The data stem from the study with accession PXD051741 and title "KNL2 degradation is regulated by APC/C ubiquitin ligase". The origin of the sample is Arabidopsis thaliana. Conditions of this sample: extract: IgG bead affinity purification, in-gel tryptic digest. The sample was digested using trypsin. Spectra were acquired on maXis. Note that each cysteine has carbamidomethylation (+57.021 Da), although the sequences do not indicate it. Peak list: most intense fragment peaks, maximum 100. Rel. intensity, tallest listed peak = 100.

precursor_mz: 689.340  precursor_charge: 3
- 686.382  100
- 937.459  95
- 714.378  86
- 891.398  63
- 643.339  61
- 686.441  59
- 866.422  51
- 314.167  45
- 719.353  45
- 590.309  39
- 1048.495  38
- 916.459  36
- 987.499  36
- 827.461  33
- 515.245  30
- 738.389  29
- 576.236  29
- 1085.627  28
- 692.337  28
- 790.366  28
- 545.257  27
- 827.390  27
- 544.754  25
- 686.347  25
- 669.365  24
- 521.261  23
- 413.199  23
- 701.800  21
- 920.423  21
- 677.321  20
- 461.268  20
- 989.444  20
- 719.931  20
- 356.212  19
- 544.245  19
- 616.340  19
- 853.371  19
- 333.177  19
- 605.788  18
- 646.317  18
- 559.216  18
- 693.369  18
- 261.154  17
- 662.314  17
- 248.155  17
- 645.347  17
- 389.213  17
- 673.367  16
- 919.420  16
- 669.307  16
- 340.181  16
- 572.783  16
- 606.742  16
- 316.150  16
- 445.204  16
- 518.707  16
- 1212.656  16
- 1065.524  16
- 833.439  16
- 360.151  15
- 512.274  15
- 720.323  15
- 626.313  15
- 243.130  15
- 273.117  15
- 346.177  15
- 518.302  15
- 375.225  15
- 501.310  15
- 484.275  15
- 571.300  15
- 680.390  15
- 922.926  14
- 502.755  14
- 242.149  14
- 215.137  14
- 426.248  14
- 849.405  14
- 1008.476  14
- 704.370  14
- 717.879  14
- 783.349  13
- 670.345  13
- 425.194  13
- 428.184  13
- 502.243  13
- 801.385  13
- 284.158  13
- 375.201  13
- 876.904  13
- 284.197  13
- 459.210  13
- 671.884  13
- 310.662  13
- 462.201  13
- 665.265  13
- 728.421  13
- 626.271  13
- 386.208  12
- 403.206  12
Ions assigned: b9 (916.459), y9 (987.499), y15++ (827.390), y17++ (920.423), y6 (616.340), y5 (501.310), b14++ (783.349), b3 (284.197)
Possible identities:
1. LLGEPDGPHYAHYDLVGGR: 90%
Modifications: none | Theoretical neutral mass: 2065.0017 Da | Matched intensity: 8% | Bonds covered: 7 of 18 | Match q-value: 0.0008 | Order not shown by the fragments: P5-H9, A11-Y13, L15-R19
Another precursor seems to contribute: YGASGLLAPNVEGK, 2+, precursor 688.36. Ions: y3 (333.177), y6 (643.339), y7 (714.378), y8 (827.461), y13 (1212.656)